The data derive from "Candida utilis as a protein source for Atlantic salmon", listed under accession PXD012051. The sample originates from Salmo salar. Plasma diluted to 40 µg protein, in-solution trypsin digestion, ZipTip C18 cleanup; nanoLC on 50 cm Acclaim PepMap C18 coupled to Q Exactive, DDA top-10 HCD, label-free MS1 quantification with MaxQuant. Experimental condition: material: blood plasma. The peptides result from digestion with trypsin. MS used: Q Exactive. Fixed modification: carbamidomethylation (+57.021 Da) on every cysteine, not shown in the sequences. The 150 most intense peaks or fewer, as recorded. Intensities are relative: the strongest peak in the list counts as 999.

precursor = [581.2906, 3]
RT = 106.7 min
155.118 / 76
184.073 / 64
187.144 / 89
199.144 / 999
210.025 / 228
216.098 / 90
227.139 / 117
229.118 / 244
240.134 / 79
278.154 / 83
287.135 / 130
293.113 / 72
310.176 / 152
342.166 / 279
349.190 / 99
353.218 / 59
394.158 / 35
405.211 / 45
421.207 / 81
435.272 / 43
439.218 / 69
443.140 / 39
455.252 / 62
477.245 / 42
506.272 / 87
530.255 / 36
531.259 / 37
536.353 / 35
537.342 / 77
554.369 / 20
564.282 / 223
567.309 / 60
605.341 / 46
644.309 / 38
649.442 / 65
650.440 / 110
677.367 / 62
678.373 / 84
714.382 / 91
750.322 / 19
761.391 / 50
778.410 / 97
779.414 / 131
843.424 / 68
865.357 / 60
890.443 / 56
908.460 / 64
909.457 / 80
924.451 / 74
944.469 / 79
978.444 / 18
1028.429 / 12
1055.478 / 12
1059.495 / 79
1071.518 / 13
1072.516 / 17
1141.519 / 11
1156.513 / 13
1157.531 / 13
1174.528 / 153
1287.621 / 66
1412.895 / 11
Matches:
#1 [Delta:H(2)C(2)]-SIDLLDDTEFKEYK (confidence 85%)
#2 anything else (confidence 15%)
PTMs: an acetaldehyde adduct on the N-terminus
Error: +2.4 ppm
Explained intensity: 51%
Bonds covered: 11 of 13
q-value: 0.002
Protein: Apolipoprotein A-I (APOA1, B5XBH3)
Organism: Salmo salar
Order not fixed by the main ion series: S1-I2, Y13-K14
Interpreted peaks: 199.144 a2+, 227.139 b2+, 229.118 internal ID, 293.113 internal EY, 310.176 y2+, 342.166 b3+, 405.211 internal EFK, 421.207 y3-H2O+, 439.218 y3+, 455.252 b4+, 530.255 y8++, 567.309 y4+, 644.309 y10++, 714.382 y5+, 843.424 y6+, 944.469 y7+, 1059.495 y8+, 1156.513 y9-H2O+, 1157.531 b10-H2O+, 1174.528 y9+, 1287.621 y10+